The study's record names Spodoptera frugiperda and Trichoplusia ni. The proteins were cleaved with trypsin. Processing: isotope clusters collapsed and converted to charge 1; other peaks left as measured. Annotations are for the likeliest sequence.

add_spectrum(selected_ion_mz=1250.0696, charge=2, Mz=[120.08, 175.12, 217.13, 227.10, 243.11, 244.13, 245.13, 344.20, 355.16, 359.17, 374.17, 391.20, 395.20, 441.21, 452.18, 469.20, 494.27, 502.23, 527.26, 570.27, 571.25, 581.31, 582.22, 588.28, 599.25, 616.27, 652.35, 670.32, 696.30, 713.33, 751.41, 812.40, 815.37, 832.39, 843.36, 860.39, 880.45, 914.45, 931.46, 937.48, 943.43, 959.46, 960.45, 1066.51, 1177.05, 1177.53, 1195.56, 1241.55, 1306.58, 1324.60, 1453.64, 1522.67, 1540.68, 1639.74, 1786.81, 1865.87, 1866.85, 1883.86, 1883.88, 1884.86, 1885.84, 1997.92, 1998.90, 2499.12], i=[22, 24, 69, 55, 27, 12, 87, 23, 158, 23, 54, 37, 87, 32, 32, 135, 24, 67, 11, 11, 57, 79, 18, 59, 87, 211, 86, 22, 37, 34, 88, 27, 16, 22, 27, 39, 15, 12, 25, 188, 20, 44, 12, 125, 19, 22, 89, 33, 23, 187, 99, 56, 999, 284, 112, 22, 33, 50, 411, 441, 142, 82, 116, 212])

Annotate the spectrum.
- 175.12: y1
- 395.20: y3
- 494.27: y4
- 581.31: y5
- 652.35: y6
- 751.41: y7
- 880.45: y8
- 937.48: y9
- 1066.51: y10
- 1195.56: y11
- 1324.60: y12
- 1453.64: y13
- 1540.68: y14
- 1639.74: y15
- 1786.81: y16
- 1883.86: y17
- 1997.92: y18
- 245.13: b2
- 374.17: b3
- 502.23: b4
- 616.27: b5
- 713.33: b6
- 860.39: b7
- 959.46: b8
- 1306.58: y12-H2O
- 1522.67: y14-H2O
- 1865.87: y17-H2O
- 1866.85: y17-NH3
- 599.25: b5-NH3
- 696.30: b6-NH3
- 843.36: b7-NH3
- 217.13: a2
- 588.28: a5
- 1241.55: precursor-NH3^2+
- 2499.12: precursor
- 227.10: internal PE
- 243.11: internal QN
- 244.13: internal SVG
- 344.20: internal PFV
- 355.16: internal PEQ
- 359.17: internal NPF
- 469.20: internal PEQN
- 120.08: Imm-F

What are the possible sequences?
FPEQNPFVSEEEEGEVASVGYR [99%]

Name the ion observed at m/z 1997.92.
m/z 1997.92 is assigned as y18, that is, the last 18 residues (NPFVSEEEEGEVASVGYR), charge 1+.

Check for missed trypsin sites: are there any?
No site was missed.

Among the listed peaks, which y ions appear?
y1, y3, y4, y5, y6, y7, y8, y9, y10, y11, y12, y13, y14, y15, y16, y17 and y18.

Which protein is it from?
Eukaryotic translation initiation factor 3 subunit D (LOC113492047, A0A7E5VA16, Trichoplusia ni), residues 335 to 356.